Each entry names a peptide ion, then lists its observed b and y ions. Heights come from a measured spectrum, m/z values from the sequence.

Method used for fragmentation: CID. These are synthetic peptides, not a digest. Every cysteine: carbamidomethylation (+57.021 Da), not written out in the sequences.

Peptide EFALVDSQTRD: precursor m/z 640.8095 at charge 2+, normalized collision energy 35
277.118	5	b2
290.146	6	y2
348.155	12	b3
391.194	14	y3
461.239	14	b4
467.235	3	y8²⁺
502.754	5	y9²⁺
519.252	6	y4
560.308	28	b5
574.291	29	b10²⁺
576.288	4	y10²⁺
606.284	19	y5
675.335	4	b6
721.311	100	y6
762.367	2	b7
820.380	75	y7
890.425	5	b8
933.464	19	y8
991.473	4	b9
1004.501	15	y9

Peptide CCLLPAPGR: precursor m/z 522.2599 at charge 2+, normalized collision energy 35
175.119	3	y1
232.140	2	y2
249.145	2	y5²⁺
321.069	7	b2
329.193	9	y3
400.230	3	y4
434.153	36	b3
442.245	2	y8²⁺
497.283	100	y5
547.237	45	b4
610.367	19	y6
644.289	2	b5
715.327	6	b6
723.451	19	y7
869.401	2	b8

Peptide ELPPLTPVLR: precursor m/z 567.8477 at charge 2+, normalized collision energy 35
446.784	100	y8²⁺
484.324	7	y4
550.324	9	b5
585.372	5	y5
795.509	3	y7
892.561	3	y8